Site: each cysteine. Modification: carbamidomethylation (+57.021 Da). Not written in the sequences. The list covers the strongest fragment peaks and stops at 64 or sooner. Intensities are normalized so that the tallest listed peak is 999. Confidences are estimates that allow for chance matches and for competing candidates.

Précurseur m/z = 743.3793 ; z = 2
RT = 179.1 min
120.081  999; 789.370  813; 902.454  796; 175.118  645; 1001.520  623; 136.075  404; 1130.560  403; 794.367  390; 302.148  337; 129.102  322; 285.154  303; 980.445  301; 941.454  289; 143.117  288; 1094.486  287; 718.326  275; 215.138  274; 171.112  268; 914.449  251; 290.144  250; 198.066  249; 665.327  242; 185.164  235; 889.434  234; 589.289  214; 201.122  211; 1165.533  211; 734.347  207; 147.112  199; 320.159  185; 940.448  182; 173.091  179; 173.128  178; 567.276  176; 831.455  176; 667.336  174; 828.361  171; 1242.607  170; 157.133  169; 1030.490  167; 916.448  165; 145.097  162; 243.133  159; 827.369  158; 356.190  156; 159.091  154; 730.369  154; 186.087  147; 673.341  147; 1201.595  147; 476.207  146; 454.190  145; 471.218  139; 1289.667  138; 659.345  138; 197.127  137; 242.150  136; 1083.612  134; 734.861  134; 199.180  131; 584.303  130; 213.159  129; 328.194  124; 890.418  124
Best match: IGNAEVIAELADDR (99%)
PTMs: none; Share of listed intensity explained: 37%; Backbone bonds with an ion: 11 of 13; Neutral mass: 1484.744 Da
Labelled peaks:
789.370 y7
902.454 y8
175.118 y1
1001.520 y9
1130.560 y10
285.154 b3
143.117 a2
718.326 y6
171.112 b2
290.144 y2
589.289 y5
567.276 b6-NH3
356.190 b4
1201.595 y11
476.207 y4
734.861 parent-NH3 2+
584.303 b6
328.194 a4

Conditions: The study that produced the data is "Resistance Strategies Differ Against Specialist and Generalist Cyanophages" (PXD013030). Sample conditions: organism: Synechococcus; treatment: cyanophage infection. Proteolysis: trypsin. Instrument = Q Exactive; fragmentation = HCD.